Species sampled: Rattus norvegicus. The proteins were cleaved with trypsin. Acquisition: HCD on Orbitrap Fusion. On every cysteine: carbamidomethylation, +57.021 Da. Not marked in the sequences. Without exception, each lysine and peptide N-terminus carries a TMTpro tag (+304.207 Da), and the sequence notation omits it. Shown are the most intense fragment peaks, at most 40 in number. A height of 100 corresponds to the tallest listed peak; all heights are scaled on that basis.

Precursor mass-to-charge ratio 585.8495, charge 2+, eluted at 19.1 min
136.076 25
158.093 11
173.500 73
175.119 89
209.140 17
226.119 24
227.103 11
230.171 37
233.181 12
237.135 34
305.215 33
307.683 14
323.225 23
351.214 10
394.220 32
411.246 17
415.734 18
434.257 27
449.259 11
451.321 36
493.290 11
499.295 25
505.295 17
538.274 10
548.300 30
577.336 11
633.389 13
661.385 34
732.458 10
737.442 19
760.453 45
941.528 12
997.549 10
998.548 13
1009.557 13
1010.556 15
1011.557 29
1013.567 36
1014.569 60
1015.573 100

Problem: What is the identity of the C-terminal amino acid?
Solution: Arginine (R).

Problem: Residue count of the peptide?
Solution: It has 7 residues.

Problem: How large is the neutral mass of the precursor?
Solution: It comes to 1169.684 Da, via (m/z − 1.00728) × 2.

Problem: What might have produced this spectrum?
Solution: {"ENIVHVR": 0.99}

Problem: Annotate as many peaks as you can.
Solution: 158.093 y1-NH3; 175.119 y1; 305.215 tag ion; 394.220 y3-NH3; 411.246 y3; 434.257 b1; 449.259 b5^2+; 493.290 y4-NH3; 548.300 b2; 577.336 precursor-NH3^2+; 633.389 a3; 661.385 b3; 732.458 a4; 737.442 y6; 760.453 b4

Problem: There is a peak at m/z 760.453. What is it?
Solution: It is b4 at m/z 760.453: the first 4 residues (ENIV), charge 1+.

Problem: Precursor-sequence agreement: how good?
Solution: Since the calculated m/z is 585.8493, the error works out to +0.3 ppm.

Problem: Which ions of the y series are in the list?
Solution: y1, y3 and y6.